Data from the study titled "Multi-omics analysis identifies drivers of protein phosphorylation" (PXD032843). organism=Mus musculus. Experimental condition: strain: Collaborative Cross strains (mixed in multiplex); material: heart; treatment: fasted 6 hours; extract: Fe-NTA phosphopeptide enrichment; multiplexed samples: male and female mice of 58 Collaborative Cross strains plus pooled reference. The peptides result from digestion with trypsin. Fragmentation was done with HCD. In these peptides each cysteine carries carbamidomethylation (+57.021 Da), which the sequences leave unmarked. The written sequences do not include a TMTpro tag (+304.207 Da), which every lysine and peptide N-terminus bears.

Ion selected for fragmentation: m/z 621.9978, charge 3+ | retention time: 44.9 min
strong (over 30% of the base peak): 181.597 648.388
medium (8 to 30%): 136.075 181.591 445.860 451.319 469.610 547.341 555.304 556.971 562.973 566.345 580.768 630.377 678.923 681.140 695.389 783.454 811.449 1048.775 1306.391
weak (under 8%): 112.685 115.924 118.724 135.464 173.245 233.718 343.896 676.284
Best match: ELTYQTEEDK
Posterior probability: 0.99
PTMs: only the fixed ones | Molecular formula: C69[13C]14H132N14[15N]4O29 | Calculated monoisotopic mass: 1862.9759 Da | Precursor mass error: -2.3 ppm | Matched intensity: 36% | Cleavages seen: 6 of 9 | Source protein: Myosin-6 (Myh6, Q02566) | Location: 1851-1860 | Precursor neutral mass: 1862.972 Da
Fragment matches: immonium Y = 136.075 | y1 = 451.319 | b2 = 547.341 | y2 = 566.345 | b3-H2O = 630.377 | b3 = 648.388 | y3 = 695.389 | a4 = 783.454 | b4 = 811.449